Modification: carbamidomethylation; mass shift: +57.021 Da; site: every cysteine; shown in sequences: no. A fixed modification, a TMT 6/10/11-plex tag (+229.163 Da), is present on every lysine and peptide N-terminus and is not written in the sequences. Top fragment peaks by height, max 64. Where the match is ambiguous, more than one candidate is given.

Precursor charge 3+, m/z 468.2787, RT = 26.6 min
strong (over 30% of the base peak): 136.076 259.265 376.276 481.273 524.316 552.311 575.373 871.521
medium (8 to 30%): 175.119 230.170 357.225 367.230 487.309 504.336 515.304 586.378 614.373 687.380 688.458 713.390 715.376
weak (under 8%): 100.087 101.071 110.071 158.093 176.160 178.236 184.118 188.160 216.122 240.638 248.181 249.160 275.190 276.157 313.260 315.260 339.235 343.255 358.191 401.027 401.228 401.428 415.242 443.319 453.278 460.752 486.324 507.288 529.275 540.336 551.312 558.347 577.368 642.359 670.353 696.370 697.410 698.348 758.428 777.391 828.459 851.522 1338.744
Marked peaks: 376.276 (y1) | 504.336 (y2) | 575.373 (y3) | 688.458 (y4) | 851.522 (y5) | 367.230 (b1) | 184.118 (b1++) | 481.273 (b2) | 552.311 (b3) | 715.376 (b4) | 358.191 (b4++) | 828.459 (b5) | 486.324 (y2-H2O) | 487.309 (y2-NH3) | 558.347 (y3-NH3) | 698.348 (b4-NH3) | 339.235 (a1) | 453.278 (a2) | 524.316 (a3) | 687.380 (a4) | 101.071 (imm(Q)) | 110.071 (imm(H)) | 136.076 (imm(Y)) | 230.170 (cleaved tag)
Rank 1: HNAYLAQK
Reliability: 99%
Chemical formula: C58[13C]8H105N15[15N]2O16; Calculated monoisotopic mass: 1401.8134 Da; Mass error: +0.6 ppm; Bond coverage: 7 of 7; Taxon: Bacillus subtilis; Order not fixed by the main ion series: none

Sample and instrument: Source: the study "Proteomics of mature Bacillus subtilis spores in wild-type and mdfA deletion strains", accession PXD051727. Species: Bacillus subtilis PY79. Spores lysed in 8 M urea, reduced with TCEP, alkylated with chloroacetamide, digested with LysC and trypsin, C18 desalted, TMT10plex labelled, high-pH reversed-phase fractionated into 8 fractions; nano-UPLC C18 with Orbitrap Fusion Lumos HCD data-dependent acquisition. The sample: strain: PY79; material: mature spores; extract: high pH reversed-phase peptide fraction; fraction: 4. Digestion: trypsin.